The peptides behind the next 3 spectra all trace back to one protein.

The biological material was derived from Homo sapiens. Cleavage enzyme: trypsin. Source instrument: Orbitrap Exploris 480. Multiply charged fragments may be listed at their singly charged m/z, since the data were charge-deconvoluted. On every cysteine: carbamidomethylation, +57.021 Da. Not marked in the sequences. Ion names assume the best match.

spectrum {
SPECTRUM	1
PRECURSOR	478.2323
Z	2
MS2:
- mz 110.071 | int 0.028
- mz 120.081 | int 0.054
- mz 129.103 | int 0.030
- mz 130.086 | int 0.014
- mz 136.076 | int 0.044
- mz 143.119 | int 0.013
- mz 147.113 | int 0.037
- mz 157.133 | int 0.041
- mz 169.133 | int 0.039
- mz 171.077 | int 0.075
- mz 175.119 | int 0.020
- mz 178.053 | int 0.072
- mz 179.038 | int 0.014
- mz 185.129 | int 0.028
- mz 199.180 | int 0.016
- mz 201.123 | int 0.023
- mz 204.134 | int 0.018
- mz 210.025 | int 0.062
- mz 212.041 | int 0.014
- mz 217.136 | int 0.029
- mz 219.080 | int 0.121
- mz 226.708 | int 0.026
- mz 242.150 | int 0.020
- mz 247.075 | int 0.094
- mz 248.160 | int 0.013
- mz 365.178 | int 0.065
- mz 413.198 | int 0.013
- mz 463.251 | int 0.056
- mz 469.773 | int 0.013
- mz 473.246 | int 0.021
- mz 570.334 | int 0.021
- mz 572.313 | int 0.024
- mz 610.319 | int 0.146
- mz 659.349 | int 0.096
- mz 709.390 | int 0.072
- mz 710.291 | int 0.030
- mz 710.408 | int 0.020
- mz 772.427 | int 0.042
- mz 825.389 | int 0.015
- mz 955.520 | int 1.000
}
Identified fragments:
147.113 → y1 +K
248.160 → y2 +T
463.251 → y5 +GAS
610.319 → y6 +F
709.390 → y7 +V
247.075 → b2 +DM
129.103 → y1-H2O
130.086 → y1-NH3
219.080 → a2
120.081 → imm. F
Peptide candidates: {"DMVFGASTK": "99%"}

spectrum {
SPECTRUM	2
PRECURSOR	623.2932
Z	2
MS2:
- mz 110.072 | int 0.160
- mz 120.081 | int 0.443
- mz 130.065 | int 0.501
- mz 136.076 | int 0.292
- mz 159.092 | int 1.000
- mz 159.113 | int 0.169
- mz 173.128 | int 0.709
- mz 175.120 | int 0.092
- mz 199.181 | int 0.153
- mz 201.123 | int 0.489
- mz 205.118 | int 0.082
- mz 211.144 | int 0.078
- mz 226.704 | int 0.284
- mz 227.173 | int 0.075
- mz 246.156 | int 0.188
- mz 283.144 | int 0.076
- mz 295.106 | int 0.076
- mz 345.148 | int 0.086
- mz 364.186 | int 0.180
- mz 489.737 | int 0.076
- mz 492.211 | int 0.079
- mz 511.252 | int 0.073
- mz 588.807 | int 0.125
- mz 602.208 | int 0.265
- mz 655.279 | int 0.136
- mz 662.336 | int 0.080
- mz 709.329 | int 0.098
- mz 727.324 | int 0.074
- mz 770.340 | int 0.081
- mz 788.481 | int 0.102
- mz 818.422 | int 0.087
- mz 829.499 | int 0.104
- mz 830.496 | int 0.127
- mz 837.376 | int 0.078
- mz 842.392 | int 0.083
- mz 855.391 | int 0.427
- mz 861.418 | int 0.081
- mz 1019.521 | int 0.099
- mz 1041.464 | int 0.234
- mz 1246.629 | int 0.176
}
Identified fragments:
205.118 → y2 +VS
201.123 → b2 +TV
364.186 → b3 +Y
511.252 → b4 +F
727.324 → b6 +SE
855.391 → b7 +Q
1041.464 → b8 +W
837.376 → b7-H2O
173.128 → a2
492.211 → internal-FSEQ
120.081 → imm. F
136.076 → imm. Y
159.092 → imm. W
Peptide candidates: {"TVYFSEQWVS": "99%"}

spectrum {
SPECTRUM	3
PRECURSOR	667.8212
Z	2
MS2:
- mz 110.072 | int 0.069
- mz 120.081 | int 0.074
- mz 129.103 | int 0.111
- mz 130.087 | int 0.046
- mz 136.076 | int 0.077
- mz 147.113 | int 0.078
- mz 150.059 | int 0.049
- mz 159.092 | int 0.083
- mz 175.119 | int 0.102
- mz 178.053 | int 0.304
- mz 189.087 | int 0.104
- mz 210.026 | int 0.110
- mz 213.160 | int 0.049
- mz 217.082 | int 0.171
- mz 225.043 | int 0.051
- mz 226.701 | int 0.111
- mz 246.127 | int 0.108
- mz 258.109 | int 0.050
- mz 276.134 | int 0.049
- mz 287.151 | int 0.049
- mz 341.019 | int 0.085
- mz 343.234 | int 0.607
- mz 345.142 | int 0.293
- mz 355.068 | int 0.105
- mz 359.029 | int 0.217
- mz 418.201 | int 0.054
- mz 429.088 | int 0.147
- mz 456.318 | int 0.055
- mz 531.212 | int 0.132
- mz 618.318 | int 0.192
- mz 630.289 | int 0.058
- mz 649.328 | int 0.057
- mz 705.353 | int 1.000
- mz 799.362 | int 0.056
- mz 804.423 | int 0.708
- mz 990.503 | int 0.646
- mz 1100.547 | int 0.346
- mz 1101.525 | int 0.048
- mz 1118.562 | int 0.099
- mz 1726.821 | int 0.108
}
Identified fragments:
175.119 → y1 +R
418.201 → y3 +NE
618.318 → y5 +SL
705.353 → y6 +S
804.423 → y7 +V
990.503 → y8 +W
1118.562 → y9 +Q
217.082 → b2 +SE
345.142 → b3 +Q
630.289 → b5 +WV
1100.547 → y9-H2O
1101.525 → y9-NH3
189.087 → a2
258.109 → internal-EQ
159.092 → imm. W
Peptide candidates: {"SEQWVSSLNER": "99%"}

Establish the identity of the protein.
Kinesin-like protein KIF11 (KIF11, P52732).

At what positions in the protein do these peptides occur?
DMVFGASTK (69-77), TVYFSEQWVS (826-835), SEQWVSSLNER (830-840).

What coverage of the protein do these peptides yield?
They cover 2% of the protein, 24 of its 1056 residues.